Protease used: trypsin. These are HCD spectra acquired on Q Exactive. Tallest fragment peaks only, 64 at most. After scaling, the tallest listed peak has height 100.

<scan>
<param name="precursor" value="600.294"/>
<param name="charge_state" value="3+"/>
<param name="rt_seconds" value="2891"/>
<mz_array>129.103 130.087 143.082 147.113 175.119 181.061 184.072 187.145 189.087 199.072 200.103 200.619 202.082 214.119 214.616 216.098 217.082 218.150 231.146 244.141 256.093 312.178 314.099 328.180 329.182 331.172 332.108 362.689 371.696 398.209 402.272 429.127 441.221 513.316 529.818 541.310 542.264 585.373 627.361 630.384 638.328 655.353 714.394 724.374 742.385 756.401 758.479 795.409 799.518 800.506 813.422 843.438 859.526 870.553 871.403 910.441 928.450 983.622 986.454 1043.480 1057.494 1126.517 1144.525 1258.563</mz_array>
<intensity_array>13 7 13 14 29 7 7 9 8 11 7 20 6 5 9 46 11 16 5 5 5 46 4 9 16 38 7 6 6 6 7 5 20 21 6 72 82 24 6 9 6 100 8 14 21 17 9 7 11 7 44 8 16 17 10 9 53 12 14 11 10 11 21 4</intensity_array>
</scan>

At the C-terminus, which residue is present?
R = arginine.

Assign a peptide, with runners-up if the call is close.
1. RSSPLNSEDGTITEHR - firm

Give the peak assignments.
y1 = 175.12 | y2 = 312.18 | y3 = 441.22 | y4 = 542.26 | y6 = 756.40 | y7 = 813.42 | y8 = 928.45 | y9 = 1057.49 | y11 = 1258.56 | b2 = 244.14 | b3 = 331.17 | b4++ = 214.62 | b5 = 541.31 | b6 = 655.35 | b6++ = 328.18 | b7 = 742.39 | b7++ = 371.70 | b9 = 986.45 | b10 = 1043.48 | b11 = 1144.53 | y7-H2O = 795.41 | y7-H2O++ = 398.21 | y8-H2O = 910.44 | b6-NH3 = 638.33 | b7-H2O = 724.37 | b7-H2O++ = 362.69 | b11-H2O = 1126.52 | a5 = 513.32 | a6 = 627.36 | a7 = 714.39 | int NS-H2O = 184.07 | int SE-CO = 189.09 | int SE-H2O = 199.07 | int NS = 202.08 | int SE = 217.08 | int SED-H2O = 314.10 | int SED = 332.11
Looks chimeric with: AAAQTKLDALAK (2+, m/z 600.85): b2 = 143.08 | y1 = 147.11 | b3 = 214.12 | y2 = 218.15 | y4 = 402.27 | y6 = 630.38 | y7 = 758.48 | y8 = 859.53